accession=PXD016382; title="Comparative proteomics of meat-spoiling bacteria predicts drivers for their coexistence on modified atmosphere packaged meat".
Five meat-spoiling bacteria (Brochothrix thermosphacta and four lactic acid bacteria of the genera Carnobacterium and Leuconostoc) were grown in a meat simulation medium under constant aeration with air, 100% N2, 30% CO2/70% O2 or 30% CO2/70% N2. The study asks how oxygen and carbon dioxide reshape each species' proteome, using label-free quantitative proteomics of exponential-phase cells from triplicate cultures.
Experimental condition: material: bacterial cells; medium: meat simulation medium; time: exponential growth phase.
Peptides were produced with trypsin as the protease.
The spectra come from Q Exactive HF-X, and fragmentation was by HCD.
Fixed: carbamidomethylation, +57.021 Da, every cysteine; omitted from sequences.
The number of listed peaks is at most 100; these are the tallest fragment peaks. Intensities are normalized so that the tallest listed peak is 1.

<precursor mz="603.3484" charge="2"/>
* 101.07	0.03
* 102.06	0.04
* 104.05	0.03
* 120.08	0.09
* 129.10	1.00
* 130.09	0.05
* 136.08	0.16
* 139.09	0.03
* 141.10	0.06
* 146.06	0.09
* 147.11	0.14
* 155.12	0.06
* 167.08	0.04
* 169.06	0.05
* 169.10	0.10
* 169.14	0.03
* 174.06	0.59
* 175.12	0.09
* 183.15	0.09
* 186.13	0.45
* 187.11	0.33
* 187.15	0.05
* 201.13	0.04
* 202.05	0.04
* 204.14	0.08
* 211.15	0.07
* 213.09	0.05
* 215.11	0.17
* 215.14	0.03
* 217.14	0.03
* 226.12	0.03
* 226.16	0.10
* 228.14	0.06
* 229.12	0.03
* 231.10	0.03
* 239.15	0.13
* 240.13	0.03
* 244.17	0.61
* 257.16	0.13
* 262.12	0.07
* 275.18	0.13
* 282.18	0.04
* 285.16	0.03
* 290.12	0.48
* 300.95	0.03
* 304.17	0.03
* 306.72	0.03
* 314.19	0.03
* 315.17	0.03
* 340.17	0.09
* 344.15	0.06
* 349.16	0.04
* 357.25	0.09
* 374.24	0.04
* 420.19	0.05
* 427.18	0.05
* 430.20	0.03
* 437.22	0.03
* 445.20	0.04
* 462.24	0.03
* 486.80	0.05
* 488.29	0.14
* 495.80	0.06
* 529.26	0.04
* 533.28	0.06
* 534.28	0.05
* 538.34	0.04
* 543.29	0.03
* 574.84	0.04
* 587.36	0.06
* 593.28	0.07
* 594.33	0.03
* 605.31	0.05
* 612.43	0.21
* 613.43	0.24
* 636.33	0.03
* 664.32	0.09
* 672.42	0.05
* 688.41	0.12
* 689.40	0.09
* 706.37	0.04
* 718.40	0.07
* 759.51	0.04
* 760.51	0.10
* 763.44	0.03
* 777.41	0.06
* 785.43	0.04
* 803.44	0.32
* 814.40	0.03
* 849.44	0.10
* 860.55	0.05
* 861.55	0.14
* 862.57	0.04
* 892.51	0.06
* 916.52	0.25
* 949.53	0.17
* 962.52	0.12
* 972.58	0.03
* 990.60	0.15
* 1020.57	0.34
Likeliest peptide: GKAGGYAIMLPK - 99%
Modifications: none | Formula: C55H92N14O14S | Calculated monoisotopic mass: 1204.6638 Da | Precursor error: +15.3 ppm | Protein match: ATP-dependent zinc metalloprotease FtsH (ftsH, A0AAW9K6C1) | Location: 480-491 | Protein's organism: Carnobacterium maltaromaticum | Precursor neutral mass: 1204.682 Da
Labelled peaks: 147.11 y1, 244.17 y2, 357.25 y3, 488.29 y4, 672.42 y6, 892.51 y8, 949.53 y9, 1020.57 y10, 574.84 y11^2+, 186.13 b2, 257.16 b3, 314.19 b4, 534.28 b6, 605.31 b7, 718.40 b8, 849.44 b9, 962.52 b10, 129.10 y1-H2O, 130.09 y1-NH3, 226.16 y2-H2O, 169.10 b2-NH3, 239.15 b3-H2O, 240.13 b3-NH3, 349.16 internal AGGY, 104.05 immonium M, 136.08 immonium Y
Probable co-eluting peptide: DVETFPVIKR (2+, m/z 602.35): 175.12 y1, 215.11 b2, 344.15 b3, 445.20 b4, 612.43 y5, 860.55 y7